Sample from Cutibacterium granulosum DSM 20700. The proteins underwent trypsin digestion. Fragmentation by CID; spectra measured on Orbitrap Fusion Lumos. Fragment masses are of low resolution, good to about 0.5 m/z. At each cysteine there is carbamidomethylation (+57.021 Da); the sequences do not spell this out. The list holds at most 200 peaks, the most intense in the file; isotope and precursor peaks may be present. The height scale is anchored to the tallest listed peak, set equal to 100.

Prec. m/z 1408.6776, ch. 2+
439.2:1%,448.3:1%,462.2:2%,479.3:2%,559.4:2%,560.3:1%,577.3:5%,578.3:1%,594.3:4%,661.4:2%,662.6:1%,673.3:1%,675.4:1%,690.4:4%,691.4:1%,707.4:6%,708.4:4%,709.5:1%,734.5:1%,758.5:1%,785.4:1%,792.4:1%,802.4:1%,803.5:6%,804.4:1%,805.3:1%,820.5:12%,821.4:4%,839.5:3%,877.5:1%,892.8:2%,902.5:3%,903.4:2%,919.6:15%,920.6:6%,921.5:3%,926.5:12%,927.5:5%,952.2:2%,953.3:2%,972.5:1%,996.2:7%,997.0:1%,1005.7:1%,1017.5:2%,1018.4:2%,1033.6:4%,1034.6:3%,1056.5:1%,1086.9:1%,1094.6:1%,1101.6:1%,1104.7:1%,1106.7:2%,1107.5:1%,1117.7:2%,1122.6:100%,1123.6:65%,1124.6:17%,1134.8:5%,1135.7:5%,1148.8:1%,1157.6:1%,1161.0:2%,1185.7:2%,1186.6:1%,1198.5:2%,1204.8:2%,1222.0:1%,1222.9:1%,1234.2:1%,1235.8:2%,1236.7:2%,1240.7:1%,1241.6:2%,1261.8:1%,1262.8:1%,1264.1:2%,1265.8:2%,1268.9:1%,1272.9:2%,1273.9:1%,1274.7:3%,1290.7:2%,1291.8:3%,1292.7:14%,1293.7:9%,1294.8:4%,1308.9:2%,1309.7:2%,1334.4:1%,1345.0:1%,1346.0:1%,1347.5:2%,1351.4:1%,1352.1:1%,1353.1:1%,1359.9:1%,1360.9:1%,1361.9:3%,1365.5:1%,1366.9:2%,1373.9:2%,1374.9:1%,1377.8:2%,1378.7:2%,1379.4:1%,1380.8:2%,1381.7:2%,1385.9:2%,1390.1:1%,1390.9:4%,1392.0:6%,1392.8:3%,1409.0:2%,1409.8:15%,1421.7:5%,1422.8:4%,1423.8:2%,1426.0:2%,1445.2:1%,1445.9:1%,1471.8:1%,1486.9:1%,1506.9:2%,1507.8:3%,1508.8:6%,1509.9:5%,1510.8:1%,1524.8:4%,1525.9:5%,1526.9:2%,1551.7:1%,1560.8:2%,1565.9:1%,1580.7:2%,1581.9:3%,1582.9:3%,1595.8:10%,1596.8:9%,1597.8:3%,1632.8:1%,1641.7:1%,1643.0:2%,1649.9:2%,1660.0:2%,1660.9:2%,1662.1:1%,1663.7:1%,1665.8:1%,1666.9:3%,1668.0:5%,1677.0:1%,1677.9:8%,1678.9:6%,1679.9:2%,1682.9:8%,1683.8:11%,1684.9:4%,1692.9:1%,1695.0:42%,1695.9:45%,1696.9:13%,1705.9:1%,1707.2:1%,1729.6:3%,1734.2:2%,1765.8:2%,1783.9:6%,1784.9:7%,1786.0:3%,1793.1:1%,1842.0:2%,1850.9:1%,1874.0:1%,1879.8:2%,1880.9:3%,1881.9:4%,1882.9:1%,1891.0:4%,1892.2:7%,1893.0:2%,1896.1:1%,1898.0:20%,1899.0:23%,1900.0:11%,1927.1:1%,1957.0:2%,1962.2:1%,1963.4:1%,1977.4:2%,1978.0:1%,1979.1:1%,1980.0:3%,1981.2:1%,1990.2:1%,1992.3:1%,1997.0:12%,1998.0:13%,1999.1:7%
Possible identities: {"NHQVDLLVNTSSSEGIPVSMMEAMAR": "secure"}
Mods: none | Molecular formula: C116H194N34O41S3 | Monoisotopic mass: 2815.3303 Da | Matched intensity: 63% | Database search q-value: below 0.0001 | Precursor neutral mass: 2815.341 Da | Residues the ladder does not order: N1-D5, P17-V18, M21-R26
Marked peaks:
m/z 594.3: b5
m/z 707.4: b6
m/z 708.4: y6
m/z 709.5: y6 iso1
m/z 803.5: b7-NH3
m/z 804.4: b7-NH3 iso1
m/z 820.5: b7
m/z 839.5: y7
m/z 902.5: b8-NH3
m/z 919.6: b8
m/z 920.6: b8 iso1
m/z 926.5: y8
m/z 927.5: y8 iso1
m/z 1033.6: b9
m/z 1106.7: a10
m/z 1122.6: y10
m/z 1123.6: y10 iso1
m/z 1134.8: b10
m/z 1204.8: b11-NH3
m/z 1235.8: y11
m/z 1236.7: y11 iso1
m/z 1274.7: y12-H2O
m/z 1291.8: b12-NH3
m/z 1292.7: y12
m/z 1293.7: y12 iso1
m/z 1377.8: b13-H2O
m/z 1378.7: b13-H2O iso1
m/z 1421.7: y13
m/z 1422.8: y13 iso1
m/z 1507.8: b14-NH3
m/z 1508.8: y14
m/z 1509.9: y14 iso1
m/z 1524.8: b14
m/z 1581.9: b15
m/z 1582.9: b15 iso1
m/z 1595.8: y15
m/z 1596.8: y15 iso1
m/z 1666.9: a16
m/z 1677.9: b16-NH3
m/z 1678.9: b16-NH3 iso1
m/z 1682.9: y16
m/z 1695.0: b16
m/z 1695.9: b16 iso1
m/z 1783.9: y17
m/z 1784.9: y17 iso1
m/z 1880.9: y18-NH3
m/z 1881.9: y18-NH3 iso1
m/z 1891.0: b18
m/z 1898.0: y18
m/z 1899.0: y18 iso1
m/z 1980.0: y19-NH3
m/z 1997.0: y19
m/z 1998.0: y19 iso1